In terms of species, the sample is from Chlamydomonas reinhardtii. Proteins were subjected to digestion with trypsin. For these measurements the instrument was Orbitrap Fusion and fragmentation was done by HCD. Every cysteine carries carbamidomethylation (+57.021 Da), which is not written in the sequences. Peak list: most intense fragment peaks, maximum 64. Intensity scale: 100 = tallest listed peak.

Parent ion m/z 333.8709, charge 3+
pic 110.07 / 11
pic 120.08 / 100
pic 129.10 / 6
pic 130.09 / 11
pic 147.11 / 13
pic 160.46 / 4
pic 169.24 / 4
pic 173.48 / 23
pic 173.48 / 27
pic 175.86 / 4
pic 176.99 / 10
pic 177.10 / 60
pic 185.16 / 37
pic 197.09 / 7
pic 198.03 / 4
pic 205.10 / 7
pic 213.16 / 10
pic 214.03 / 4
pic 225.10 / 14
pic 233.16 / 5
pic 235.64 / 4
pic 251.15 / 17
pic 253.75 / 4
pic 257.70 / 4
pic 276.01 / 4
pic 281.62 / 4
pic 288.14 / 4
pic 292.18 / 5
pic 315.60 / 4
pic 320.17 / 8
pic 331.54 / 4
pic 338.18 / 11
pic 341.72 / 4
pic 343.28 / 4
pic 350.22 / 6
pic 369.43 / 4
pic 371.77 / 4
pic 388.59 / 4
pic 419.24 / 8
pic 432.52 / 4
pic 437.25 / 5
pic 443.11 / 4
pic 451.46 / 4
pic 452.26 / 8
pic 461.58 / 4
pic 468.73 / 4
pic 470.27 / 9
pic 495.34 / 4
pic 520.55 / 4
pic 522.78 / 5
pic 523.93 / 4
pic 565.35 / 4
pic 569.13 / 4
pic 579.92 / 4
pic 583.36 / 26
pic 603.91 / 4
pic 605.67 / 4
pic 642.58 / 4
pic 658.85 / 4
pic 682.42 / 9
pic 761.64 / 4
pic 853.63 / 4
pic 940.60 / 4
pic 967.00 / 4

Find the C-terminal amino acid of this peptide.
Lysine, K.

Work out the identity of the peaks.
mz,ion
147.11,y1
470.27,y4
235.64,y4(2+)
583.36,y5
292.18,y5(2+)
682.42,y6
341.72,y6(2+)
205.10,b2
129.10,y1-H2O
130.09,y1-NH3
452.26,y4-H2O
565.35,y5-H2O
177.10,a2
185.16,internal-LV-CO
213.16,internal-LV
225.10,internal-HS
251.15,internal-LH
320.17,internal-LHS-H2O
338.18,internal-LHS
350.22,internal-VLH
437.25,internal-VLHS
110.07,Imm-H
120.08,Imm-F

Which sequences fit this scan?
GFLVLHSVK
Estimated probability: 99%
Runners-up: n/a

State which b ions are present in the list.
b2.

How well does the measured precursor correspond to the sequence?
Calculated m/z 333.8710 implies an error of -0.4 ppm.

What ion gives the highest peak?
m/z 120.08, ion Imm-F, the immonium ion of phenylalanine.